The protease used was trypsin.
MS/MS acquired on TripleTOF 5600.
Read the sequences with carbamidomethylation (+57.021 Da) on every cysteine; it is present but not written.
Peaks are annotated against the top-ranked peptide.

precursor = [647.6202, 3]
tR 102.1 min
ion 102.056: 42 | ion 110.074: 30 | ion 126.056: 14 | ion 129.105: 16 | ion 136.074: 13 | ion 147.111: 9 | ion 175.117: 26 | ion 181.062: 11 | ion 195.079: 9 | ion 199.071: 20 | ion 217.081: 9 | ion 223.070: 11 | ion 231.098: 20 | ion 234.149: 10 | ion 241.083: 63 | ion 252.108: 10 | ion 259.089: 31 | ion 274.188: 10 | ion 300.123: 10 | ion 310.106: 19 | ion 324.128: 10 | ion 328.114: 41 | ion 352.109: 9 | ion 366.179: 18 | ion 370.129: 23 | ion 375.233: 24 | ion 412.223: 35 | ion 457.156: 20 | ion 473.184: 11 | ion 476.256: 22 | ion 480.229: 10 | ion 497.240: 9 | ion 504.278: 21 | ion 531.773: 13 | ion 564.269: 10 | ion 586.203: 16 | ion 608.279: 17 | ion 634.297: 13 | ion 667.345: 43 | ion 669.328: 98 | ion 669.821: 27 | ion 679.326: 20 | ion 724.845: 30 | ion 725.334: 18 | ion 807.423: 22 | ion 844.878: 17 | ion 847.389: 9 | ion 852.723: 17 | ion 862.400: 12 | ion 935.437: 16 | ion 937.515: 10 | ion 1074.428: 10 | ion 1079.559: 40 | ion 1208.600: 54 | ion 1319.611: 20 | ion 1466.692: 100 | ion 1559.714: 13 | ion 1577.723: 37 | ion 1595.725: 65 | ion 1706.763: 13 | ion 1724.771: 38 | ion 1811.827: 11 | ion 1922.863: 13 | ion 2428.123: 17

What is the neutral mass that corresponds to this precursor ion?
Taking the proton mass 1.00728 off the m/z and then multiplying by 3 gives 1939.839 Da.

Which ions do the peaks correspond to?
175.12 -> y1+ +R | 274.19 -> y2+ +V | 375.23 -> y3+ +T | 504.28 -> y4+ +E | 667.35 -> y5+ +Y | 412.22 -> y6++ +R | 476.26 -> y7++ +Q | 1079.56 -> y8+ +Q | 1208.60 -> y9+ +E | 669.33 -> y10++ +E | 1466.69 -> y11+ +E | 1595.73 -> y12+ +E | 1724.77 -> y13+ +E | 1811.83 -> y14+ +S | 217.08 -> b2+ +ES | 531.77 -> y8-NH3++ | 1319.61 -> y10-H2O+ | 724.85 -> y11-H2O++ | 725.33 -> y11-NH3++ | 1577.72 -> y12-H2O+ | 1706.76 -> y13-H2O+ | 199.07 -> b2-H2O+ | 328.11 -> b3-H2O+ | 457.16 -> b4-H2O+ | 586.20 -> b5-H2O+ | 102.06 -> a1+ | 231.10 -> ET internal | 136.07 -> imm(Y)

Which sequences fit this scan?
ESEEEEEQQRYETVR
Certainty: near certain, 99%
Other possibilities: none in contention

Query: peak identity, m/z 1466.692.
At m/z 1466.692: y11+, corresponding to the last 11 residues (EEEQQRYETVR), charge 1+.